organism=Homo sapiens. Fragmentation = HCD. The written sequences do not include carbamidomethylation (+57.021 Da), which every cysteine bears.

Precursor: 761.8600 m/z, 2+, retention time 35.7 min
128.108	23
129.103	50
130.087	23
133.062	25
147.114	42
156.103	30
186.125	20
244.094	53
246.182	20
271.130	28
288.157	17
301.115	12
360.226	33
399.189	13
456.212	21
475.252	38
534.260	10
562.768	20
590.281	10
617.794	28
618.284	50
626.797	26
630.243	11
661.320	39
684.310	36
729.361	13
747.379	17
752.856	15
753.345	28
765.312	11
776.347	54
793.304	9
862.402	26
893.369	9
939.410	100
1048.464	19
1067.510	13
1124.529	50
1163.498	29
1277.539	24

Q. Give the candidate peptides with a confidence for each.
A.
* [+42.0106]-LDQGKYDADDNVK, probability 0.99

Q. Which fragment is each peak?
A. 147.114 -> y1+ +K, 246.182 -> y2+ +V, 360.226 -> y3+ +N, 475.252 -> y4+ +D, 590.281 -> y5+ +D, 661.320 -> y6+ +A, 776.347 -> y7+ +D, 939.410 -> y8+ +Y, 1067.510 -> y9+ +K, 534.260 -> y9++, 1124.529 -> y10+ +G, 562.768 -> y10++, 626.797 -> y11++ +Q, 684.310 -> y12++ +D, 156.103 -> b1+ +[+42.0106]-L, 271.130 -> b2+ +D, 399.189 -> b3+ +Q, 456.212 -> b4+ +G, 862.402 -> b7+ +KYD, 1048.464 -> b9+ +AD, 1163.498 -> b10+ +D, 1277.539 -> b11+ +N, 129.103 -> y1-H2O+, 130.087 -> y1-NH3+, 617.794 -> y11-H2O++, 618.284 -> y11-NH3++, 729.361 -> b6-H2O+, 128.108 -> a1+, 752.856 -> prec-H2O++, 753.345 -> prec-NH3++, 186.125 -> internal GK, 244.094 -> internal DQ, 301.115 -> internal DQG